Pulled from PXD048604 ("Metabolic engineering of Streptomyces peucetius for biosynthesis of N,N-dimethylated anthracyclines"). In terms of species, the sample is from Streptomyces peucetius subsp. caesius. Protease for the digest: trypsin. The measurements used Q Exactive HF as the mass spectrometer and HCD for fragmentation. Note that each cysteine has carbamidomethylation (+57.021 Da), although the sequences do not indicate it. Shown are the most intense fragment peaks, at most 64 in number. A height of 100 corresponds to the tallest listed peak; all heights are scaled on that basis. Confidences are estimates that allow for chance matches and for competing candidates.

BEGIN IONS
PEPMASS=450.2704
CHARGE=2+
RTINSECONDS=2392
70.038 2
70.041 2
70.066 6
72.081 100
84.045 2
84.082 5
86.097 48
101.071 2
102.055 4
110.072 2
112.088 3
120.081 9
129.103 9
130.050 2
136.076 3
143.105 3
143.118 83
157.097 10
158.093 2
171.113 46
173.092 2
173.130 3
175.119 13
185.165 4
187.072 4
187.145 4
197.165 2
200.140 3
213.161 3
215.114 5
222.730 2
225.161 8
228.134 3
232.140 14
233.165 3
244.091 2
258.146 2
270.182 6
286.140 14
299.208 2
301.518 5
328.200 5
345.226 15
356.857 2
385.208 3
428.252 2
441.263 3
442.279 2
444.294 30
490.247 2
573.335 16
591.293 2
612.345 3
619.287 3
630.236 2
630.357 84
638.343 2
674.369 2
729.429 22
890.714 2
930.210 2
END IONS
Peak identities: [(175.119, "y1"), (232.140, "y2"), (345.226, "y3"), (444.294, "y4"), (573.335, "y5"), (630.357, "y6"), (729.429, "y7"), (171.113, "b2"), (270.182, "b3"), (158.093, "y1-NH3"), (215.114, "y2-NH3"), (328.200, "y3-NH3"), (612.345, "y6-H2O"), (143.118, "a2"), (441.263, "precursor-H2O(2+)"), (129.103, "internal-VG-CO"), (157.097, "internal-VG"), (185.165, "internal-LV-CO"), (187.072, "internal-GE"), (213.161, "internal-LV"), (286.140, "internal-VGE"), (385.208, "internal-VGEV"), (72.081, "V immonium"), (84.045, "E-H2O immonium"), (86.097, "L/I immonium"), (102.055, "E immonium"), (112.088, "R-NH3 immonium")]
Plausible peptides:
* GLVGEVIGR (99%)
Mods: none; Elemental formula: C39H70N12O12; Error: +2.9 ppm; Matched intensity: 85%; Cleavages seen: 7 of 8; Protein: Nucleoside diphosphate kinase (ndk, A0ABY6I815); Location: 17-25; Species: Streptomyces peucetius; Observed mass: 898.526 Da